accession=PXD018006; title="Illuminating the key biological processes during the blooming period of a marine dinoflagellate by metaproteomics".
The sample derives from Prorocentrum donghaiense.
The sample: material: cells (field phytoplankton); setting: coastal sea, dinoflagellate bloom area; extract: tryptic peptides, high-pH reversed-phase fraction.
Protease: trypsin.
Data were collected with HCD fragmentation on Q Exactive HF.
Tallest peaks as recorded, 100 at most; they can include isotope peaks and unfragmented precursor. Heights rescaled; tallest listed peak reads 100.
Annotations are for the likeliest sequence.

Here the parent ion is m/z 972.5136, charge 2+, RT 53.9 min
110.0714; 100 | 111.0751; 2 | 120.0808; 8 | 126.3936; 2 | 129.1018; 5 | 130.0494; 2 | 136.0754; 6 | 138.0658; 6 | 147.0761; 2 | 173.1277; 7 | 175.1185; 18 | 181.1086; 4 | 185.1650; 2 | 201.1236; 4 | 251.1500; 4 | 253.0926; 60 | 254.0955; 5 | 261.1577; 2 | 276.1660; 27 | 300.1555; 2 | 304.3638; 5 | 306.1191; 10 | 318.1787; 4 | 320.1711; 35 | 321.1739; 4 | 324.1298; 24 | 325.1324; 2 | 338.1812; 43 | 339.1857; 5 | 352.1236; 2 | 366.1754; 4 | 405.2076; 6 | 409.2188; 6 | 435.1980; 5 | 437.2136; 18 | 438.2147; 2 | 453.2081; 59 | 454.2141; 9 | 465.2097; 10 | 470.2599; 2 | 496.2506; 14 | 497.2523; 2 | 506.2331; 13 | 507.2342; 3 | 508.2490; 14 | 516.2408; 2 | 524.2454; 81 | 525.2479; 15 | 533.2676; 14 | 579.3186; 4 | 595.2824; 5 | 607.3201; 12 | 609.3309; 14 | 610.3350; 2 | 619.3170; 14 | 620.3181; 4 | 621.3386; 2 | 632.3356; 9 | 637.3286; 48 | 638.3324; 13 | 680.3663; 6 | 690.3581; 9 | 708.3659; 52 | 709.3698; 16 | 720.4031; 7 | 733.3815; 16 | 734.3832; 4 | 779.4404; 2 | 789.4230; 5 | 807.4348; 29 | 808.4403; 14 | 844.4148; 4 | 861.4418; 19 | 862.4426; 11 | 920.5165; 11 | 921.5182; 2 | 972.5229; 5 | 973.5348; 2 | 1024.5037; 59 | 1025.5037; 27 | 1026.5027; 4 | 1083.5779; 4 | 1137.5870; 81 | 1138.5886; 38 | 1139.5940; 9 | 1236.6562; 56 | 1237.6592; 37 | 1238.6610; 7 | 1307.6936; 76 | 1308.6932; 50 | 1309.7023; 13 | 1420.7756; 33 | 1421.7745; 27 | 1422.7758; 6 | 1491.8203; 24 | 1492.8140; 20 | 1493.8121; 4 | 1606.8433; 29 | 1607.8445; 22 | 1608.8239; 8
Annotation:
110.0714 → Imm-H
111.0751 → Imm-H isotope
136.0754 → Imm-Y
173.1277 → a2
175.1185 → y1
201.1236 → b2
251.1500 → int(LH)
253.0926 → int(HD)
254.0955 → int(HD) isotope
276.1660 → y2
300.1555 → int(DAL)
320.1711 → b3-H2O
321.1739 → b3-H2O isotope
324.1298 → int(HDA)
325.1324 → int(HDA) isotope
338.1812 → b3
339.1857 → b3 isotope
366.1754 → int(LHD)
405.2076 → y3
435.1980 → b4-H2O
437.2136 → int(LHDA)
438.2147 → int(LHDA) isotope
453.2081 → b4
454.2141 → b4 isotope
496.2506 → a5
497.2523 → a5 isotope
506.2331 → b5-H2O
507.2342 → b5-H2O isotope
516.2408 → y4-NH3
524.2454 → b5
525.2479 → b5 isotope
533.2676 → y4
609.3309 → a6
610.3350 → a6 isotope
619.3170 → b6-H2O
620.3181 → b6-H2O isotope
632.3356 → y5
637.3286 → b6
638.3324 → b6 isotope
680.3663 → a7
690.3581 → b7-H2O
708.3659 → b7
709.3698 → b7 isotope
733.3815 → y6
734.3832 → y6 isotope
779.4404 → a8
789.4230 → b8-H2O
807.4348 → b8
808.4403 → b8 isotope
844.4148 → y7-NH3
861.4418 → y7
862.4426 → y7 isotope
920.5165 → b9
921.5182 → b9 isotope
1024.5037 → y8
1025.5037 → y8 isotope
1026.5027 → y8 2nd isotope
1083.5779 → b10
1137.5870 → y9
1138.5886 → y9 isotope
1139.5940 → y9 2nd isotope
1236.6562 → y10
1237.6592 → y10 isotope
1238.6610 → y10 2nd isotope
1307.6936 → y11
1308.6932 → y11 isotope
1309.7023 → y11 2nd isotope
1420.7756 → y12
1421.7745 → y12 isotope
1422.7758 → y12 2nd isotope
1491.8203 → y13
1492.8140 → y13 isotope
1493.8121 → y13 2nd isotope
1606.8433 → y14
1607.8445 → y14 isotope
Peptide call: SLHDALAVLYQTVQETR (0.99)
Molecular formula: C85H138N24O28; Monoisotopic mass: 1943.0112 Da; Error: +0.7 ppm; Intensity explained: 92%; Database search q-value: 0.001; Neutral mass: 1943.013 Da; Order not fixed by the main ion series: S1-L2